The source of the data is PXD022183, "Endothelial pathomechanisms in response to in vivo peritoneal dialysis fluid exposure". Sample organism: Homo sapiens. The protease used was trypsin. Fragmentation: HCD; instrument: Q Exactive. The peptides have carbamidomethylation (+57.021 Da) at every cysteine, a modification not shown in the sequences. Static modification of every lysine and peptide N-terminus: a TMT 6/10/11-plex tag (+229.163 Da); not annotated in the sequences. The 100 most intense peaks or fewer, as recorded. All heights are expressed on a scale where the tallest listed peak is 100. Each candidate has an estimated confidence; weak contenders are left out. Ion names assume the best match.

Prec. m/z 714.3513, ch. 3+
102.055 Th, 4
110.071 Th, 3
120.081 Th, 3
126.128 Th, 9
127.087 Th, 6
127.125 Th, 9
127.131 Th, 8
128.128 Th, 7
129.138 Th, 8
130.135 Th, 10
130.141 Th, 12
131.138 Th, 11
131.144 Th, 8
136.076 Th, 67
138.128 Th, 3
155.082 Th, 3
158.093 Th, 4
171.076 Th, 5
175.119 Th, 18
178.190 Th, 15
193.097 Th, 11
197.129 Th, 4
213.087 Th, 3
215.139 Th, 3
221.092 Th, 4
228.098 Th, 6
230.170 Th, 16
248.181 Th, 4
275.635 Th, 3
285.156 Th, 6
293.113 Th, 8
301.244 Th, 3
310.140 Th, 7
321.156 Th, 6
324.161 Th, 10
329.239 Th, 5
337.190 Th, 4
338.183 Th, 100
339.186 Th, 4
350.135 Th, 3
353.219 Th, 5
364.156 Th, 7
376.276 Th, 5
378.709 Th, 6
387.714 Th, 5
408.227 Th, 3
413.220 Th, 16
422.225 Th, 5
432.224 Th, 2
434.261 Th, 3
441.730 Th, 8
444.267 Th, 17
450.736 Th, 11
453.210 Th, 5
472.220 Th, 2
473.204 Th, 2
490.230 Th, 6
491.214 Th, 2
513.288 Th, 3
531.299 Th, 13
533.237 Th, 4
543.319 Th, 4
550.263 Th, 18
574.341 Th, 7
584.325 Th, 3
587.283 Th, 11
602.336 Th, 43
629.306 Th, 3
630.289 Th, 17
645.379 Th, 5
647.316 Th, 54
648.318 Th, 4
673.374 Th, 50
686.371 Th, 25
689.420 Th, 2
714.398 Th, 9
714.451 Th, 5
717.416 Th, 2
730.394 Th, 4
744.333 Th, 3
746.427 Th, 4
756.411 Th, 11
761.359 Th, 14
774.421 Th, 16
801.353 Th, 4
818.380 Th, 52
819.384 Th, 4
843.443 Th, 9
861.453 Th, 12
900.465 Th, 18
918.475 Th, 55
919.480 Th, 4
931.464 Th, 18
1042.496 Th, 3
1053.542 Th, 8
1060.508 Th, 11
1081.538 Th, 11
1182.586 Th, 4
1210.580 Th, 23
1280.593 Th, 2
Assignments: 338.183 y2; 136.076 imm. Y; 918.475 b8; 647.316 y5; 818.380 y7; 673.374 b5; 602.336 b4; 1210.580 b10; 931.464 y8; 175.119 y1; 900.465 b8-18; 550.263 y4; 630.289 y5-17; 444.267 b2; 774.421 b6; 230.170 cleaved tag; 761.359 y6; 531.299 b3; 130.141 reporter ion; 861.453 b7; 193.097 internal GY-28; 131.138 reporter ion; 756.411 b6-18; 1081.538 b9; 1060.508 y9; 324.161 y5(2+); 130.135 reporter ion; 843.443 b7-18; 127.125 reporter ion; 126.128 reporter ion; 293.113 internal YE; 131.144 reporter ion; 129.138 reporter ion; 127.131 reporter ion; 1053.542 a9; 574.341 a4; 128.128 reporter ion; 310.140 internal PPD; 321.156 y2-17; 285.156 internal IGN; 453.210 y3; 645.379 a5; 329.239 b1; 339.186 y2 M+1; 533.237 y4-17; 801.353 y7-17; 819.384 y7 M+1; 158.093 y1-17; 102.055 imm. E; 746.427 a6; 648.318 y5 M+1; 1182.586 a10; 919.480 b8 M+1; 221.092 internal GY; 213.087 internal PD; 301.244 a1; 629.306 y5-18; 513.288 b3-18; 584.325 b4-18; 275.635 y4(2+); 744.333 y6-17; 1042.496 y9-18; 350.135 internal GYE; 473.204 internal PPDY; 1280.593 y11
First choice: VDSAATSGYEIGNPPDYR
Confidence in the match: almost certain
Modified residues: only the fixed ones | Theoretical neutral mass: 2140.0276 Da | Share of listed intensity explained: 81% | Bonds covered: 17 of 17 | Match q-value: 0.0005 | Species: Homo sapiens | Observed mass: 2140.032 Da | Residues whose order the peaks leave open: none